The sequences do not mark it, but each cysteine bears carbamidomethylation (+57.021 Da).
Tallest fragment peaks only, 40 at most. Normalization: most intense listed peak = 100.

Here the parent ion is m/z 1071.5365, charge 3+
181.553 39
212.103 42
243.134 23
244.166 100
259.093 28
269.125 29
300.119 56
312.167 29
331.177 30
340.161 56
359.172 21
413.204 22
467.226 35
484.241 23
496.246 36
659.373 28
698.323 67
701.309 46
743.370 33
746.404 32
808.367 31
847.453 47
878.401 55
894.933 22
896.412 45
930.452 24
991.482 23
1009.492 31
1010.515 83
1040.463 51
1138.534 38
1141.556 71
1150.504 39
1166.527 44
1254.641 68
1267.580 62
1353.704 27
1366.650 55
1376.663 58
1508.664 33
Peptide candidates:
1) ASMENQPHSK[Propionyl]PLPSDIAVIMYTSGSTGLPK (tentative)
Peaks accounted for: 244.166 [y2 +PK], 659.373 [y7], 746.404 [y8 +S], 847.453 [y9 +T], 1010.515 [y10 +Y], 1141.556 [y11 +M], 1254.641 [y12 +I], 1353.704 [y13 +V], 1166.527 [b10], 1376.663 [b12 +PL], 894.933 [b16^2+], 930.452 [b17^2+ +A], 1138.534 [a10], 300.119 [internal PSD], 340.161 [internal NQP], 413.204 [internal LPSD], 484.241 [internal PSDIA]

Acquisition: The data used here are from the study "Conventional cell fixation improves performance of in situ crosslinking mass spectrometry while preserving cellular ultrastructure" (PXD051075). Species in the dataset: Escherichia coli and Homo sapiens. Sample details: strain: A549; material: cells; treatment: no fixation; dose: 1 mM labeling reagent; time: 30 min labeling; medium: Ham's F-12K with 10% FBS. Cleaved with trypsin. Acquired on Orbitrap Eclipse with HCD.